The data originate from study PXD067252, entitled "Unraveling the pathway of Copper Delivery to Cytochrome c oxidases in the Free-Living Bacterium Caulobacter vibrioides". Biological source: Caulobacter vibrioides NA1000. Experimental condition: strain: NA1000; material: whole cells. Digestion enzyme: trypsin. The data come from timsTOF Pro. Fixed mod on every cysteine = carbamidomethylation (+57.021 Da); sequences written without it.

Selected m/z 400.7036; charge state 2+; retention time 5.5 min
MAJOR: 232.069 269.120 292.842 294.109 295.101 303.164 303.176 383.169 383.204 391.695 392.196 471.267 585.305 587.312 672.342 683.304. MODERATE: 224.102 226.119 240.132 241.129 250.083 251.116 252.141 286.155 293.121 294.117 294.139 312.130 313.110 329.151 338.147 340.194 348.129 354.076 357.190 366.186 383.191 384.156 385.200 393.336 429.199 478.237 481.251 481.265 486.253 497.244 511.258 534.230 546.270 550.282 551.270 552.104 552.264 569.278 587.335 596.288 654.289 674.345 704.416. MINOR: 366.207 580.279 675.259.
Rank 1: QSNAPQR
How sure: 95%
PTMs: none | Theoretical neutral mass: 799.3937 Da | Intensity explained: 36% | Cleavages seen: 4 of 6 | Protein: Chaperone protein DnaJ (dnaJ, P22305) | Taxon: Caulobacter vibrioides | Order not shown by the fragments: A4-P5, Q6-R7
Peak annotations: y2-17 = 286.155, y2 = 303.176, b3-18 = 312.130, b3-17 = 313.110, b4-18 = 383.169, y3-17 = 383.204, b4-17 = 384.156, prec-18(2+) = 391.695, prec-17(2+) = 392.196, y4 = 471.267, y5 = 585.305, y6 = 672.342